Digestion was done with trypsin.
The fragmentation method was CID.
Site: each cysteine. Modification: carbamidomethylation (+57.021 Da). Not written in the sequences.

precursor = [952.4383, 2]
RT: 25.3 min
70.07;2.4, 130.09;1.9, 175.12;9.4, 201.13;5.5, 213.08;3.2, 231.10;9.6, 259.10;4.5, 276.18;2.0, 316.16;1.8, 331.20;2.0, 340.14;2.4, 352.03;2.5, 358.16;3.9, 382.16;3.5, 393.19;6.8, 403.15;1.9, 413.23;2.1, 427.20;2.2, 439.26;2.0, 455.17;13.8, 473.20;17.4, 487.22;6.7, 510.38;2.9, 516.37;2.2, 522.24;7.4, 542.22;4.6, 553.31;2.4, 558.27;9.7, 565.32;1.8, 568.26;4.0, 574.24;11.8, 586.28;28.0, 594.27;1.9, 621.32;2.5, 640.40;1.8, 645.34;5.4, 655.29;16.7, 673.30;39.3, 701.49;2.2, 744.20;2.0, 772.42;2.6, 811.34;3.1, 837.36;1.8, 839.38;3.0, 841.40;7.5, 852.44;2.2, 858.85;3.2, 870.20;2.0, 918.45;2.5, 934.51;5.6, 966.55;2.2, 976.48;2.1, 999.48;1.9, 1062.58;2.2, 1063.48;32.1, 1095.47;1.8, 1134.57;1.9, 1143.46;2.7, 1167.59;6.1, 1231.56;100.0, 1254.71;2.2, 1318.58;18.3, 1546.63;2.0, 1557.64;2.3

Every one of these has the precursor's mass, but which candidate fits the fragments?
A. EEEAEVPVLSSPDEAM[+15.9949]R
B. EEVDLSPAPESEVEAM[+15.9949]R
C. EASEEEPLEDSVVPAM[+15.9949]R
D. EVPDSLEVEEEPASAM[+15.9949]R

Candidate B.

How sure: 99%
Matched peaks:
70.07: immonium P
175.12: y1
231.10: a2
358.16: b3
393.19: y3
455.17: b4-H2O
522.24: y4
568.26: b5-H2O
586.28: b5
655.29: b6-H2O
673.30: b6
837.36: y7
841.40: b8
1063.48: y9
1231.56: y11
1318.58: y12